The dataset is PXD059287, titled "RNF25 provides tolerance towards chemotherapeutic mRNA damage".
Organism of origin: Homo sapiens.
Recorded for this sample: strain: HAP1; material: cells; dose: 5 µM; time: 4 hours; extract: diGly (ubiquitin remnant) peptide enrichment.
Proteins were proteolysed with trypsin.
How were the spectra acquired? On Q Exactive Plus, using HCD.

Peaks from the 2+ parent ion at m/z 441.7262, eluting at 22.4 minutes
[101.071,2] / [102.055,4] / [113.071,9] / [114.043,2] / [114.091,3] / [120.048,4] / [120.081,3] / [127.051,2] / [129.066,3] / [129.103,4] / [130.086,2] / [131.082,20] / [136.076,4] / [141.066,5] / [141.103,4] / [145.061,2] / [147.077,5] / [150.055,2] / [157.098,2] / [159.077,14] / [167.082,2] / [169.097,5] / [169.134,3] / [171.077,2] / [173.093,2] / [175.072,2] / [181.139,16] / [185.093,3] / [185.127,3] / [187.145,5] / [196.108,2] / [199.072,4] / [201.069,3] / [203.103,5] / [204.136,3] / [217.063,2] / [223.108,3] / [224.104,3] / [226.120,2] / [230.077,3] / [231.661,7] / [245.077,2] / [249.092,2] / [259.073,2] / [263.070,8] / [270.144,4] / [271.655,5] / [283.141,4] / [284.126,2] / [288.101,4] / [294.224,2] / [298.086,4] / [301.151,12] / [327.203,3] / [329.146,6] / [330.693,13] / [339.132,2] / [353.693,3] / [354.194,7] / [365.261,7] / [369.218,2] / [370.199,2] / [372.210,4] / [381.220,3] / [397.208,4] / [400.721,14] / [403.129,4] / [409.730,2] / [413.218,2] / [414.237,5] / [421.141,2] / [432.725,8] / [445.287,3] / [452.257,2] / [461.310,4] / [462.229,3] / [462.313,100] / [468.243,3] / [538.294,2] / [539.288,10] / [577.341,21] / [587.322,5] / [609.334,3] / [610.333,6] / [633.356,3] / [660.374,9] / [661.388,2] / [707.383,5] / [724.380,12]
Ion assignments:
y1 181.14
y2 294.22
y3 365.26
y4 462.31
y4(2+) 231.66
y5 577.34
y6 724.38
y7(2+) 413.22
b2 159.08
b4 421.14
y4-NH3 445.29
y6-CH4SO 660.37
y7-CH4SO(2+) 381.22
b2-H2O 141.07
b3-H2O 288.10
b4-H2O 403.13
a2 131.08
prec-CH4SO(2+) 409.73
prec-H2O(2+) 432.73
internal-PA-CO 141.10
internal-PA 169.10
internal-AL 185.13
internal-TM[Oxidation] 249.09
internal-M[Oxidation]D 263.07
internal-DPA 284.13
internal-DPAL 397.21
Hits:
1. GTM[Oxidation]DPALR[Label:13C(6)]: 99%
Formula: C29[13C]6H61N11O13S
Calculated mass: 881.4372 Da
Mass error: +0.7 ppm
Bond coverage: 7 of 7
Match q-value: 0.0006
Protein: Importin-7 (IPO7, O95373)
Protein positions: 12-19
Stretches of unproven order: none